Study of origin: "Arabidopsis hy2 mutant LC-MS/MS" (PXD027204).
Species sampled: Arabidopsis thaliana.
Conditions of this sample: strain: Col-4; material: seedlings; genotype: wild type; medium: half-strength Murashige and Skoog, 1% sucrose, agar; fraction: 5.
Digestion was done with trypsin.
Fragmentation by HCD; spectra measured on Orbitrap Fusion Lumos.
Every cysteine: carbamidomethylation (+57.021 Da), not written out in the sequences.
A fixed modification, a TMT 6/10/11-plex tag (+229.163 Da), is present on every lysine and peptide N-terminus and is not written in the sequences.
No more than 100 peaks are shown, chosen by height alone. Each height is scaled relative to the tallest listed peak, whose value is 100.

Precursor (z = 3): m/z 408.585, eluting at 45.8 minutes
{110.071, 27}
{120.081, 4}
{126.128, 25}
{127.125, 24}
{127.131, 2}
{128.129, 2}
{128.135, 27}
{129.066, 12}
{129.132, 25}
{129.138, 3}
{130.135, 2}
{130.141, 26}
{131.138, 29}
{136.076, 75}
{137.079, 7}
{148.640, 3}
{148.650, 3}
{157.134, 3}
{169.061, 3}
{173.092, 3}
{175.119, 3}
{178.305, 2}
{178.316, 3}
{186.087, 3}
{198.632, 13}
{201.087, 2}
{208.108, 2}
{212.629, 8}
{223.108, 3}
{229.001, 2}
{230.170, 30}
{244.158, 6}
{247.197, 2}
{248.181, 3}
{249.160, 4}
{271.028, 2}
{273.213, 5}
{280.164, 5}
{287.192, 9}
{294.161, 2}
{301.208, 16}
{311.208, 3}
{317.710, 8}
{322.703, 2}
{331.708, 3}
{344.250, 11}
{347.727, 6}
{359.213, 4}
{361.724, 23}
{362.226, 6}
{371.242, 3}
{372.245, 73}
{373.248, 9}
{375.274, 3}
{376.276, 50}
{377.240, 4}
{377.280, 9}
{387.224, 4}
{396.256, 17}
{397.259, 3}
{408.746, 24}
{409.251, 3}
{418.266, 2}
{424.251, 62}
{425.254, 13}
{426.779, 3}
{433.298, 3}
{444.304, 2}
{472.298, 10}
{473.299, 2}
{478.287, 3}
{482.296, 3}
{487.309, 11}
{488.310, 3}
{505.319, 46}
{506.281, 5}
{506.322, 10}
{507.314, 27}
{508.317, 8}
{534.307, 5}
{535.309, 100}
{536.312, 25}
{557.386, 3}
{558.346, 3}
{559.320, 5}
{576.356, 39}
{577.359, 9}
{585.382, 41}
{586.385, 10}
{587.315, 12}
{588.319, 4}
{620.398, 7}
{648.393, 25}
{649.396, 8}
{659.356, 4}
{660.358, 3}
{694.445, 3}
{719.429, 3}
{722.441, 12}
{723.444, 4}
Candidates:
  AAYLAEK (0.98)
Elemental formula: C51[13C]8H96N10[15N]2O15 | Calculated monoisotopic mass: 1222.7327 Da | Intensity explained: 63% | Observed mass: 1222.733 Da | Stretches of unproven order: none
Marked peaks: 376.276 [y1 +K] | 505.319 [y2 +E] | 576.356 [y3 +A] | 301.208 [b1 +A] | 372.245 [b2 +A] | 535.309 [b3 +Y] | 648.393 [b4 +L] | 719.429 [b5 +A] | 487.309 [y2-H2O] | 244.158 [y2-H2O++] | 558.346 [y3-H2O] | 273.213 [a1] | 344.250 [a2] | 507.314 [a3] | 620.398 [a4] | 173.092 [int(AE-CO)] | 201.087 [int(AE)] | 136.076 [Imm-Y] | 230.170 [cleaved tag] | 126.128 [reporter] | 127.125 [reporter] | 127.131 [reporter] | 128.129 [reporter] | 128.135 [reporter] | 129.132 [reporter] | 129.138 [reporter] | 130.135 [reporter] | 130.141 [reporter] | 131.138 [reporter] | 137.079 [Imm-Y isotope] | 373.248 [b2 isotope] | 377.280 [y1 isotope] | 488.310 [y2-H2O isotope] | 506.322 [y2 isotope] | 508.317 [a3 isotope] | 536.312 [b3 isotope] | 577.359 [y3 isotope] | 649.396 [b4 isotope]